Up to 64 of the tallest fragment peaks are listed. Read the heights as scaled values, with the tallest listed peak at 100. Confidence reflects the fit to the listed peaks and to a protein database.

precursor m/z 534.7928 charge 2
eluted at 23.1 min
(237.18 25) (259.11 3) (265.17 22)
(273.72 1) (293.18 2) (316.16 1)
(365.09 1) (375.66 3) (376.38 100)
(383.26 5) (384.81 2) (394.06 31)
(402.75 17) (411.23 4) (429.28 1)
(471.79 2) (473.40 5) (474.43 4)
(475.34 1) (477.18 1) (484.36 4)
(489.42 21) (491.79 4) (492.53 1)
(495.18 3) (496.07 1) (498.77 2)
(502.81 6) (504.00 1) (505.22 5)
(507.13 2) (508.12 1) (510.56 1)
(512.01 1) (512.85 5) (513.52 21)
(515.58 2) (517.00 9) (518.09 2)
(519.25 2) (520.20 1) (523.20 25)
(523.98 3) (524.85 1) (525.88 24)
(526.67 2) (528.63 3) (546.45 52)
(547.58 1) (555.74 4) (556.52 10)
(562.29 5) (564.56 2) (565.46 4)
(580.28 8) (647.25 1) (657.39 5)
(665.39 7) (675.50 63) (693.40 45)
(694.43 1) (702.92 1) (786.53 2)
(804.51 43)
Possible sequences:
- TYEEGLK[TMT6plex] - very high
Modifications: a TMT 6/10/11-plex tag on K7
Backbone bonds with an ion: 6 of 6
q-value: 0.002
Protein match: Stress-induced-phosphoprotein 1 (STIP1, P31948)
Position in protein: 94-100
Organism: Homo sapiens
Stretches of unproven order: none
Marked peaks: 376.38 y1; 675.50 y4; 546.45 y3; 693.40 b6; 804.51 y5; 394.06 b3; 523.20 b4; 237.18 a2; 525.88 precursor-18(2+); 265.17 b2; 489.42 y2; 402.75 y5(2+); 580.28 b5; 665.39 a6; 657.39 y4-18; 562.29 b5-18; 505.22 b4-18; 484.36 y6(2+); 786.53 y5-18; 694.43 b6 isotope; 547.58 y3 isotope

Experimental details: Taxon: Homo sapiens. Protease: trypsin. Mass spectrometer: Orbitrap Fusion Lumos. Fragmentation method: CID. Expect fragment mass errors of up to 0.5 m/z.